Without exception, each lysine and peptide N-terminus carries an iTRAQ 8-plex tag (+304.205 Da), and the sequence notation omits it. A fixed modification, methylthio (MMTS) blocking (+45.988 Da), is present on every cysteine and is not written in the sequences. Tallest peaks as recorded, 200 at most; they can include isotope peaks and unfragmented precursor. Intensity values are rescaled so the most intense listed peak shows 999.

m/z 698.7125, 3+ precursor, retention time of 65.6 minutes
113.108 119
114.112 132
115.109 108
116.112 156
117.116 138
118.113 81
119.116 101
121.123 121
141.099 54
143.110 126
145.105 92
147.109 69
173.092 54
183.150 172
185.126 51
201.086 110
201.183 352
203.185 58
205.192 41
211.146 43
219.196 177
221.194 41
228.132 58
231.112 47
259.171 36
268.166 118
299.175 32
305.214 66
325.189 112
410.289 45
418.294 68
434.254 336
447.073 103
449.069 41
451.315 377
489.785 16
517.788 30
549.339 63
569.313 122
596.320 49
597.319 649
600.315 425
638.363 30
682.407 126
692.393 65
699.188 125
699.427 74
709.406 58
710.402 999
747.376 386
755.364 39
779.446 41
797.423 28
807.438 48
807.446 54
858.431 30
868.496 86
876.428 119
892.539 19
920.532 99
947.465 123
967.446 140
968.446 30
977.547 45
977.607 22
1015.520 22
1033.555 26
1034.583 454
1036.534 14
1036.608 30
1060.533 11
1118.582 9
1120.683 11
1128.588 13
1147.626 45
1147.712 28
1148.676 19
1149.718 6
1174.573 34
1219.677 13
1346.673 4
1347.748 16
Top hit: EYLPIGGLAEFCK
Posterior probability: 99%
PTMs: only the fixed ones; Share of listed intensity explained: 68%; Cleavages seen: 12 of 12; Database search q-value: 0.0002; Taxon: Homo sapiens; Precursor neutral mass: 2093.116 Da; Order not shown by the fragments: none
What each peak is: 451.315 y1; 600.315 y2; 747.376 y3; 876.428 y4; 947.465 y5; 1060.533 y6; 1174.573 y8; 434.254 b1; 597.319 b2; 710.402 b3; 807.446 b4; 920.532 b5; 977.547 b6; 1034.583 b7; 1347.748 b10; 858.431 y4-H2O; 692.393 b3-H2O; 569.313 a2; 682.407 a3; 892.539 a5; 173.092 int(AE-CO); 185.126 int(LA); 201.086 int(AE); 228.132 int(IGG); 268.166 int(PIG); 305.214 tag ion; 113.108 reporter; 114.112 reporter; 115.109 reporter; 116.112 reporter; 117.116 reporter; 118.113 reporter; 119.116 reporter; 121.123 reporter

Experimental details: Source organism: Homo sapiens. Sample details: strain: Calu-3; material: cells. For digestion, trypsin was used. Recorded on TripleTOF 5600.